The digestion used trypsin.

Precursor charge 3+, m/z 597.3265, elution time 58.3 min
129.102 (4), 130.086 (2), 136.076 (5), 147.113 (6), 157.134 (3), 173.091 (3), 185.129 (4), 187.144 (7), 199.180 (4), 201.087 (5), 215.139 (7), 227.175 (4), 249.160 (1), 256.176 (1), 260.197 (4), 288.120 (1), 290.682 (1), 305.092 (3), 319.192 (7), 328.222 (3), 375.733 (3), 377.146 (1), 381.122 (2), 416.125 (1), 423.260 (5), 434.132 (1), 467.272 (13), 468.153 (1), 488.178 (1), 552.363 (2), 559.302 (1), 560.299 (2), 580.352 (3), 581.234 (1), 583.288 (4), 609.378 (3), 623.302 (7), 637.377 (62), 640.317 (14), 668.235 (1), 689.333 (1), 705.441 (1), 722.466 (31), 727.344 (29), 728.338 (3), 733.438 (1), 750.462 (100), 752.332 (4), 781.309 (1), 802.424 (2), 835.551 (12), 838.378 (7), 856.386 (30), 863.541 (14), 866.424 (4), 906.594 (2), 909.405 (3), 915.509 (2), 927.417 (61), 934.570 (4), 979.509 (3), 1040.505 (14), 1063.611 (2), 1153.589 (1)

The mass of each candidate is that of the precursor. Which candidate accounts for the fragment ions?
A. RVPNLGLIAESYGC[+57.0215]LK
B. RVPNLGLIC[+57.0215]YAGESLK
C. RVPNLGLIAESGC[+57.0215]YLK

Option C. The counts of b and y ions that match are 19 for A, 14 for B and 21 for C.

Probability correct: 0.99
Annotated peaks: 147.113: y1; 260.197: y2; 423.260: y3; 583.288: y4; 640.317: y5; 727.344: y6; 856.386: y7; 927.417: y8; 1040.505: y9; 1153.589: y10; 256.176: b2; 467.272: b4; 580.352: b5; 290.682: b5^2; 637.377: b6; 319.192: b6^2; 750.462: b7; 375.733: b7^2; 863.541: b8; 934.570: b9; 1063.611: b10; 129.102: y1-H2O; 130.086: y1-NH3; 838.378: y7-H2O; 909.405: y8-H2O; 733.438: b7-NH3; 552.363: a5; 609.378: a6; 722.466: a7; 835.551: a8; 157.134: int(IA-CO); 173.091: int(AE-CO); 185.129: int(IA); 199.180: int(LI-CO); 201.087: int(AE); 227.175: int(LI); 288.120: int(AES); 305.092: int(SGC[+57.0215]); 381.122: int(GC[+57.0215]Y); 434.132: int(ESGC[+57.0215]); 468.153: int(SGC[+57.0215]Y); 136.076: imm. Y